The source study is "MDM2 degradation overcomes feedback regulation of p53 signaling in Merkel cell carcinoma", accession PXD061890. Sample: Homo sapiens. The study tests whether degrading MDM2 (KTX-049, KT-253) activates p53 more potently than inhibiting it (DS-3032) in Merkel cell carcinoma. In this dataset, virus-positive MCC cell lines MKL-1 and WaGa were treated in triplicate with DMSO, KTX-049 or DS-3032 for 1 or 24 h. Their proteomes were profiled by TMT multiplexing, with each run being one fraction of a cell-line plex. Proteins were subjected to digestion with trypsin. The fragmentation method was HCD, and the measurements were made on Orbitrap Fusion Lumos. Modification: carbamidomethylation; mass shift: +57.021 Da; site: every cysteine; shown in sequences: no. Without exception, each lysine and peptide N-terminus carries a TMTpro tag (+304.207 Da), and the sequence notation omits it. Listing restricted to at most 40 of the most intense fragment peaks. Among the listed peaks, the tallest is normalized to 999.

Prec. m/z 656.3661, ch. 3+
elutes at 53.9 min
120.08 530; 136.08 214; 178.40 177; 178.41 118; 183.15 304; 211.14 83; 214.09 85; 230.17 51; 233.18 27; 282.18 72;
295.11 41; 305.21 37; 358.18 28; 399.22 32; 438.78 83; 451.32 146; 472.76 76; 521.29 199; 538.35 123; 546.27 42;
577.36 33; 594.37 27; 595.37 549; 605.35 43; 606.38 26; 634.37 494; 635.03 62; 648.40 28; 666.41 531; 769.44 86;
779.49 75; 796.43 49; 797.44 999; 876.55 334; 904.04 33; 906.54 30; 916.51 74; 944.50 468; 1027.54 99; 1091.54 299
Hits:
#1 TDLYFM(ox)PLAGSK | 0.99
Modified residues: oxidation on M6
Calculated monoisotopic mass: 1966.0731 Da
Precursor error: +1.7 ppm
Share of listed intensity explained: 88%
Bond coverage: 10 of 11
Species: Homo sapiens
Neutral mass: 1966.076 Da
Residues whose order the peaks leave open: T1-D2
Fragment ions: 451.32 [y1], 538.35 [y2], 595.37 [y3], 666.41 [y4], 779.49 [y5], 876.55 [y6], 438.78 [y6^2+], 521.29 [b2], 634.37 [b3], 797.44 [b4], 944.50 [b5], 1091.54 [b6], 577.36 [y3-H2O], 648.40 [y4-H2O], 1027.54 [b6-CH4SO], 606.38 [a3], 769.44 [a4], 916.51 [a5], 635.03 [precursor-CH4SO^3+], 183.15 [PL-CO internal], 211.14 [PL internal], 282.18 [PLA internal], 295.11 [FM(ox) internal], 358.18 [M(ox)PL internal], 120.08 [immonium F], 136.08 [immonium Y], 305.21 [tag ion]